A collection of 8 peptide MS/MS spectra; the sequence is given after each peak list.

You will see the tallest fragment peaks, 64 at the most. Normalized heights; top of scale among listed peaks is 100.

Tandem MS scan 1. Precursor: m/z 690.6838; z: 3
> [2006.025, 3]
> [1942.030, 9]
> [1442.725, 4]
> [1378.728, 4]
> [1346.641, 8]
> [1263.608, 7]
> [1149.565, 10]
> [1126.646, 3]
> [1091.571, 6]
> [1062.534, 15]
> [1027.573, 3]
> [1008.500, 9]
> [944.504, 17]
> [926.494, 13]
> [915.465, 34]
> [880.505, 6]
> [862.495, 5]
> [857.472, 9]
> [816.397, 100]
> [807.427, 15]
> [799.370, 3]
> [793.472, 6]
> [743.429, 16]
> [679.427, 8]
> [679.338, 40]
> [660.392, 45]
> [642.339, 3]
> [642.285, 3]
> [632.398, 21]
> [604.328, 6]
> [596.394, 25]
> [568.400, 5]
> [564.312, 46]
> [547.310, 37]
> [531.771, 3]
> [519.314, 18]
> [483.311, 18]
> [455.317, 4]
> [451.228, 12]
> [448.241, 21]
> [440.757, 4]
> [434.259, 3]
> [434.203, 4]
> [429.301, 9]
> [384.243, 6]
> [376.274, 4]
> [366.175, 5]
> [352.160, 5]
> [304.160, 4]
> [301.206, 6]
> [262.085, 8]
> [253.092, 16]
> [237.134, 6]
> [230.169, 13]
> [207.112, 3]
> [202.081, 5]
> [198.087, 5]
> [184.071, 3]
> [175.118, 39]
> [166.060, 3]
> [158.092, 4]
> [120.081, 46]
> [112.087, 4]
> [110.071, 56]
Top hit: [TMT6plex]-AM[Oxidation]VIM[Oxidation]NSFVHDIFER
P(correct): 99%
Mass error: +0.9 ppm
Neutral mass: 2069.030 Da
Assignments: 110.071 (imm H) | 112.087 (imm R-NH3) | 120.081 (imm F) | 158.092 (y1-NH3+) | 175.118 (y1+) | 184.071 (internal-NS-H2O) | 202.081 (internal-NS) | 230.169 (whole tag) | 237.134 (internal-VH) | 253.092 (internal-HD) | 262.085 (internal-M[Oxidation]N) | 301.206 (b1+) | 304.160 (y2+) | 352.160 (internal-VHD) | 366.175 (internal-HDI) | 384.243 (b2-CH4SO+) | 434.203 (y3-NH3+) | 448.241 (b2+) | 451.228 (y3+) | 483.311 (b3-CH4SO+) | 519.314 (a3+) | 531.771 (y8++) | 547.310 (b3+) | 564.312 (y4+) | 596.394 (b4-CH4SO+) | 632.398 (a4+) | 660.392 (b4+) | 679.338 (y5+) | 743.429 (b5-CH4SO+) | 799.370 (y6-NH3+) | 807.427 (b5+) | 816.397 (y6+) | 857.472 (b6-CH4SO+) | 915.465 (y7+) | 944.504 (b7-CH4SO+) | 1008.500 (b7+) | 1062.534 (y8+) | 1091.571 (b8-CH4SO+) | 1149.565 (y9+) | 1263.608 (y10+) | 1346.641 (y11-CH4SO+) | 1442.725 (b11-CH4SO+)

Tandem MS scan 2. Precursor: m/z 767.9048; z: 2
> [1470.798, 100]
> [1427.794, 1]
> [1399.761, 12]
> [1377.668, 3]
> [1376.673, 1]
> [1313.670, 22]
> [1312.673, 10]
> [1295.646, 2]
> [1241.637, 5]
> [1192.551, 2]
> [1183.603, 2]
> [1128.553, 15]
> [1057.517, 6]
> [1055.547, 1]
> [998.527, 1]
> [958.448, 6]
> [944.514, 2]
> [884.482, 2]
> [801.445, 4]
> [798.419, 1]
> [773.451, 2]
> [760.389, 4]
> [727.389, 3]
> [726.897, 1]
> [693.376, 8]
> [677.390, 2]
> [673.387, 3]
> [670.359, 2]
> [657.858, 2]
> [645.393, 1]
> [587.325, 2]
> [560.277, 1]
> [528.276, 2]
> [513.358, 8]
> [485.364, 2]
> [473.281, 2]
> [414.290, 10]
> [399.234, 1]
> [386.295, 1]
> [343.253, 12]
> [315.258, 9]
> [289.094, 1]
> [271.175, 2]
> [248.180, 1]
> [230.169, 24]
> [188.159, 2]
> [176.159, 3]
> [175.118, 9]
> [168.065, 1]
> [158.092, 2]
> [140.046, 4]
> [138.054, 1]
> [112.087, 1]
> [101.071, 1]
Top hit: [TMT6plex]-IAVC[Carbamidomethyl]QM[Oxidation]NGQLR
P(correct): 99%
Mass error: -0.5 ppm
Neutral mass: 1533.795 Da
Assignments: 101.071 (imm Q) | 112.087 (imm R-NH3) | 158.092 (y1-NH3+) | 175.118 (y1+) | 230.169 (whole tag) | 271.175 (y2-NH3+) | 315.258 (a1+) | 343.253 (b1+) | 386.295 (a2+) | 399.234 (y3-NH3+) | 414.290 (b2+) | 473.281 (y4+) | 485.364 (a3+) | 513.358 (b3+) | 587.325 (y5+) | 645.393 (a4+) | 670.359 (y6-CH4SO+) | 673.387 (b4+) | 773.451 (a5+) | 798.419 (y7-CH4SO+) | 801.445 (b5+) | 884.482 (b6-CH4SO+) | 958.448 (y8-CH4SO+) | 998.527 (b7-CH4SO+) | 1055.547 (b8-CH4SO+) | 1057.517 (y9-CH4SO+) | 1128.553 (y10-CH4SO+) | 1183.603 (b9-CH4SO+) | 1192.551 (y10+)

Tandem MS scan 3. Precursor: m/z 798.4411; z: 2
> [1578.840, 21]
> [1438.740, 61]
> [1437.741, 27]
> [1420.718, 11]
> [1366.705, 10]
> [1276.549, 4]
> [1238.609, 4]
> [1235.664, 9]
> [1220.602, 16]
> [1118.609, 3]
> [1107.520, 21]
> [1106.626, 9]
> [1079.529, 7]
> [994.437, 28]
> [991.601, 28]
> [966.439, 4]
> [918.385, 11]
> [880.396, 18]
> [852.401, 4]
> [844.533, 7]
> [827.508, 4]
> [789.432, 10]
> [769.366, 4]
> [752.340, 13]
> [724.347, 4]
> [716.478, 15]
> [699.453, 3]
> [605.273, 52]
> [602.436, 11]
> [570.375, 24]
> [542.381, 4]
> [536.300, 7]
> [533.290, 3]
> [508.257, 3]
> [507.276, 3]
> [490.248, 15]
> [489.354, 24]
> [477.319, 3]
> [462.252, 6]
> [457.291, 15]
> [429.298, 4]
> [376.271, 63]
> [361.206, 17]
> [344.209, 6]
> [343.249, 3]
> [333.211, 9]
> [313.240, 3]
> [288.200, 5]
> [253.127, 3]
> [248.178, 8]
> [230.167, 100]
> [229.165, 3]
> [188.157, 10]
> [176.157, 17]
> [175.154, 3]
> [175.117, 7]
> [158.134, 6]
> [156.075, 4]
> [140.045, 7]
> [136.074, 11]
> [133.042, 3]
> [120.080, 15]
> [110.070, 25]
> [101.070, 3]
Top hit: [TMT6plex]-MEDFQNLLK[TMT6plex]
P(correct): 99%
Mass error: -7.4 ppm
Neutral mass: 1594.868 Da
Assignments: 101.070 (imm Q) | 120.080 (imm F) | 230.167 (whole tag) | 333.211 (a1+) | 361.206 (b1+) | 376.271 (y1+) | 462.252 (a2+) | 489.354 (y2+) | 490.248 (b2+) | 602.436 (y3+) | 605.273 (b3+) | 699.453 (y4-NH3+) | 716.478 (y4+) | 724.347 (a4+) | 752.340 (b4+) | 789.432 (precursor-H2O++) | 827.508 (y5-NH3+) | 844.533 (y5+) | 852.401 (a5+) | 880.396 (b5+) | 966.439 (a6+) | 991.601 (y6+) | 994.437 (b6+) | 1079.529 (a7+) | 1106.626 (y7+) | 1107.520 (b7+) | 1220.602 (b8+) | 1235.664 (y8+)

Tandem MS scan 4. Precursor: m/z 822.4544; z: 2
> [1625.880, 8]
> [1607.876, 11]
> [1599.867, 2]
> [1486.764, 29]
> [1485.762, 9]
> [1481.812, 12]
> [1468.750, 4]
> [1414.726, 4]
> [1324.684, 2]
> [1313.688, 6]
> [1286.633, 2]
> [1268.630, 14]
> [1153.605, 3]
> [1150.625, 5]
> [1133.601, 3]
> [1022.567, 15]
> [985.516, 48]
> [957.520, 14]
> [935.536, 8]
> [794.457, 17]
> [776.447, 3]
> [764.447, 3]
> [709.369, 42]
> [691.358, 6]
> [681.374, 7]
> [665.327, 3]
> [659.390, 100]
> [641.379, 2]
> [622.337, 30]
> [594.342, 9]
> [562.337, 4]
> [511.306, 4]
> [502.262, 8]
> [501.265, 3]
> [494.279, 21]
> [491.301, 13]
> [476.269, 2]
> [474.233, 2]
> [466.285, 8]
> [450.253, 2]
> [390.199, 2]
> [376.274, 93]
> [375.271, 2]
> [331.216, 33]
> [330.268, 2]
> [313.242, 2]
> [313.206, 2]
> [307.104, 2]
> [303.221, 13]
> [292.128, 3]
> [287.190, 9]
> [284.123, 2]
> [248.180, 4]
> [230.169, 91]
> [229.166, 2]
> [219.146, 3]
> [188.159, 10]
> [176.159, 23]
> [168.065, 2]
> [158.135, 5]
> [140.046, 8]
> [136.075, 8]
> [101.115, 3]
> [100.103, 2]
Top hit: [TMT6plex]-TYQSLYPADK[TMT6plex]
P(correct): 99%
Mass error: -1.8 ppm
Neutral mass: 1642.894 Da
Assignments: 136.075 (imm Y) | 230.169 (whole tag) | 284.123 (internal-PAD) | 292.128 (internal-YQ) | 303.221 (a1+) | 331.216 (b1+) | 376.274 (y1+) | 466.285 (a2+) | 476.269 (b2-H2O+) | 491.301 (y2+) | 494.279 (b2+) | 562.337 (y3+) | 594.342 (a3+) | 622.337 (b3+) | 641.379 (y4-H2O+) | 659.390 (y4+) | 681.374 (a4+) | 691.358 (b4-H2O+) | 709.369 (b4+) | 935.536 (y6+) | 957.520 (a6+) | 985.516 (b6+) | 1022.567 (y7+) | 1133.601 (y8-NH3+) | 1150.625 (y8+) | 1153.605 (b8+) | 1268.630 (b9+) | 1313.688 (y9+)

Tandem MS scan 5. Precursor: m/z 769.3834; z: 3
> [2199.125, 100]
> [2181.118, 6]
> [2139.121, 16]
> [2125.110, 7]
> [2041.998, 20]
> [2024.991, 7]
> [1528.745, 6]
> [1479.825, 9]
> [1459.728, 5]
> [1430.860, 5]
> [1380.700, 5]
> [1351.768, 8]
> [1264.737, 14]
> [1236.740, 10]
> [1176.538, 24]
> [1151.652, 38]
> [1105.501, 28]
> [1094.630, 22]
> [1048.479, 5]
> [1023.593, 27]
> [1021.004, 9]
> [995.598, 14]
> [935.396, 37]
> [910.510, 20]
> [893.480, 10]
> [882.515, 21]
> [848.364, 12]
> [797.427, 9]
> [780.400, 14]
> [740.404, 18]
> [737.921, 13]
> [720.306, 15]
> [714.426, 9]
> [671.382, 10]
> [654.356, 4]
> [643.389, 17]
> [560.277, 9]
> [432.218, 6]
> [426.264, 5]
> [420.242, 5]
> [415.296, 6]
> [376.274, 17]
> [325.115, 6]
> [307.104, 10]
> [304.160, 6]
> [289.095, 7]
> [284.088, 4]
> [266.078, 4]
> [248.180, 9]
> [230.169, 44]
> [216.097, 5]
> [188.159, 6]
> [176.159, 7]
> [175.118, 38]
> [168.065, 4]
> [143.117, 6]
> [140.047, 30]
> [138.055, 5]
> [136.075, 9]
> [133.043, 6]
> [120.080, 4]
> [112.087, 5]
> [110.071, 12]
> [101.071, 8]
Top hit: [TMT6plex]-GRPM[Oxidation]C[Carbamidomethyl]GLLAGLSQC[Carbamidomethyl]QQER
P(correct): 99%
Mass error: -0.4 ppm
Neutral mass: 2305.128 Da
Assignments: 101.071 (imm Q) | 112.087 (imm R-NH3) | 133.043 (imm C(cam)) | 175.118 (y1+) | 230.169 (whole tag) | 304.160 (y2+) | 415.296 (a2+) | 426.264 (b2-NH3+) | 432.218 (y3+) | 560.277 (y4+) | 720.306 (y5+) | 848.364 (y6+) | 935.396 (y7+) | 1048.479 (y8+) | 1105.501 (y9+) | 1176.538 (y10+) | 1459.728 (y13+)

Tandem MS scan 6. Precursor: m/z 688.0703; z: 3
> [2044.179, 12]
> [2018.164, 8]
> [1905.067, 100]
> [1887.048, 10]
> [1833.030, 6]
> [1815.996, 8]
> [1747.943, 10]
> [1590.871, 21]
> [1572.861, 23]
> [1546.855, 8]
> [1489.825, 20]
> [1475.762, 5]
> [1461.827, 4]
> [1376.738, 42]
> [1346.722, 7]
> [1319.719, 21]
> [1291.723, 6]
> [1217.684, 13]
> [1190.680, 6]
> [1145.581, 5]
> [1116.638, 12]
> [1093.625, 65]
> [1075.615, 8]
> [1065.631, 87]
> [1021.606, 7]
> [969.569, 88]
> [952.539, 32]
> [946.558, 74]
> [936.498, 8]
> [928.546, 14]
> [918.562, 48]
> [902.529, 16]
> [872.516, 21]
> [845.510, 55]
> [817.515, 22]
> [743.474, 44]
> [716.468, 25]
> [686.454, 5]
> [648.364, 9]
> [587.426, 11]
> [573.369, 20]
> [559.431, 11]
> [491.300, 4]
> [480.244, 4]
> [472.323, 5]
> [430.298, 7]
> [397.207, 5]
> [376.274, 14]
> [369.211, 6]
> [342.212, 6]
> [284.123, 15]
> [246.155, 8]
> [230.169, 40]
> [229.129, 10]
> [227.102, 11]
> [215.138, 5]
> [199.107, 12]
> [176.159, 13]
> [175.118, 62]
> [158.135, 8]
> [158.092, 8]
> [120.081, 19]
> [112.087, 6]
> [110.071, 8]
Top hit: [TMT6plex]-K[TMT6plex]EETFPEGITLLAR
P(correct): 99%
Mass error: +0.7 ppm
Neutral mass: 2061.189 Da
Assignments: 112.087 (imm R-NH3) | 120.081 (imm F) | 158.092 (y1-NH3+) | 175.118 (y1+) | 199.107 (internal-PE-CO) | 215.138 (internal-IT) | 227.102 (internal-PE) | 229.129 (y2-NH3+) | 230.169 (whole tag) | 246.155 (y2+) | 284.123 (internal-PEG) | 342.212 (y3-NH3+) | 397.207 (internal-PEGI) | 472.323 (y4+) | 559.431 (a1+) | 573.369 (y5+) | 587.426 (b1+) | 686.454 (y6+) | 716.468 (b2+) | 743.474 (y7+) | 817.515 (a3+) | 845.510 (b3+) | 872.516 (y8+) | 918.562 (a4+) | 928.546 (b4-H2O+) | 946.558 (b4+) | 952.539 (y9-NH3+) | 969.569 (y9+) | 1065.631 (a5+) | 1075.615 (b5-H2O+) | 1093.625 (b5+) | 1116.638 (y10+) | 1190.680 (b6+) | 1217.684 (y11+) | 1291.723 (a7+) | 1319.719 (b7+) | 1346.722 (y12+) | 1376.738 (b8+) | 1461.827 (a9+) | 1475.762 (y13+) | 1489.825 (b9+) | 1572.861 (b10-H2O+) | 1590.871 (b10+)

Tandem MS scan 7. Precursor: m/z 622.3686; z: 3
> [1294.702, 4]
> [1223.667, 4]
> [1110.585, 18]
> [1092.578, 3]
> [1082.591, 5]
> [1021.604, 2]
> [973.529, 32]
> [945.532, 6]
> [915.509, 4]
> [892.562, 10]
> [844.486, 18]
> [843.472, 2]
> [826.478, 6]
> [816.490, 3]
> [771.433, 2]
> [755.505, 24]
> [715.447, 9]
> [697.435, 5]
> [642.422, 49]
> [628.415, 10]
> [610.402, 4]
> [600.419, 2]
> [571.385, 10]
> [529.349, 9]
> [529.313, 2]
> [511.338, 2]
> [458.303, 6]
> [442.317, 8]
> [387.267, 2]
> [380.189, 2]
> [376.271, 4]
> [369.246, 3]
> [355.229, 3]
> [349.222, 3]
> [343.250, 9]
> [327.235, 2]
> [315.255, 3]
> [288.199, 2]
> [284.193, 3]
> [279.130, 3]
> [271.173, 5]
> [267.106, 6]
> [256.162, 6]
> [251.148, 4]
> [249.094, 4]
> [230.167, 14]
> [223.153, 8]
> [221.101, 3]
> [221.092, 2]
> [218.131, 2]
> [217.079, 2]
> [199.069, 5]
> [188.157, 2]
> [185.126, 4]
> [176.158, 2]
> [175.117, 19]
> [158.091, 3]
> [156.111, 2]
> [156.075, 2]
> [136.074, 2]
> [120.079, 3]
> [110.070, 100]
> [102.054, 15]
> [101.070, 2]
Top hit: [TMT6plex]-IVSVSEEHIALAVLR
P(correct): 99%
Mass error: -7.8 ppm
Neutral mass: 1864.084 Da
Assignments: 102.054 (imm E) | 110.070 (imm H) | 158.091 (y1-NH3+) | 175.117 (y1+) | 185.126 (internal-IA) | 199.069 (internal-SE-H2O) | 217.079 (internal-SE) | 223.153 (internal-HI-CO) | 230.167 (whole tag) | 249.094 (internal-EH-H2O) | 251.148 (internal-HI) | 256.162 (internal-ALA) | 267.106 (internal-EH) | 271.173 (y2-NH3+) | 284.193 (internal-LAV) | 288.199 (y2+) | 315.255 (a1+) | 343.250 (b1+) | 355.229 (internal-ALAV) | 369.246 (internal-IALA) | 380.189 (internal-EHI) | 387.267 (y3+) | 442.317 (b2+) | 458.303 (y4+) | 511.338 (b3-H2O+) | 529.349 (b3+) | 571.385 (y5+) | 600.419 (a4+) | 610.402 (b4-H2O+) | 628.415 (b4+) | 642.422 (y6+) | 697.435 (b5-H2O+) | 715.447 (b5+) | 755.505 (y7+) | 816.490 (a6+) | 826.478 (b6-H2O+) | 844.486 (b6+) | 892.562 (y8+) | 945.532 (a7+) | 973.529 (b7+) | 1021.604 (y9+) | 1082.591 (a8+) | 1092.578 (b8-H2O+) | 1110.585 (b8+) | 1223.667 (b9+) | 1294.702 (b10+)

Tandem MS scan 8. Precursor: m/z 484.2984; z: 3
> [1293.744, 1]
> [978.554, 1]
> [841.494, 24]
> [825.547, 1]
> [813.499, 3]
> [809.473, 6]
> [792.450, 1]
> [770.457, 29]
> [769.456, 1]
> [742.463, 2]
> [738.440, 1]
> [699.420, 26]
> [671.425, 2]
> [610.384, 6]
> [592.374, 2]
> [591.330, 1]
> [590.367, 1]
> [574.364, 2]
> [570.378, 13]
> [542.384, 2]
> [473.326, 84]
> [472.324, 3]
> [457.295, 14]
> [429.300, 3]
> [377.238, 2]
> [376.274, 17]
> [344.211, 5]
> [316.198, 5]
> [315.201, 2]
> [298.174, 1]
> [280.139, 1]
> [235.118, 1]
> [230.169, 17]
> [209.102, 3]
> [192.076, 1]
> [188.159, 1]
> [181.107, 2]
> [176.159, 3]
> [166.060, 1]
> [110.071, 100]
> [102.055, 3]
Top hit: [TMT6plex]-NLIEAAHPK[TMT6plex]
P(correct): 99%
Mass error: +1.7 ppm
Neutral mass: 1449.873 Da
Assignments: 102.055 (imm E) | 110.071 (imm H) | 181.107 (internal-AH-CO) | 209.102 (internal-AH) | 230.169 (whole tag) | 235.118 (internal-HP) | 280.139 (internal-AAH) | 344.211 (b1+) | 376.274 (y1+) | 429.300 (a2+) | 457.295 (b2+) | 473.326 (y2+) | 542.384 (a3+) | 570.378 (b3+) | 592.374 (y3-H2O+) | 610.384 (y3+) | 671.425 (a4+) | 699.420 (b4+) | 742.463 (a5+) | 770.457 (b5+) | 813.499 (a6+) | 841.494 (b6+) | 978.554 (b7+)

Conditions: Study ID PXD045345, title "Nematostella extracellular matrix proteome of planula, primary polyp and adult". The sample was prepared from Nematostella vectensis. Digested with trypsin. Mass spectrometer: Q Exactive.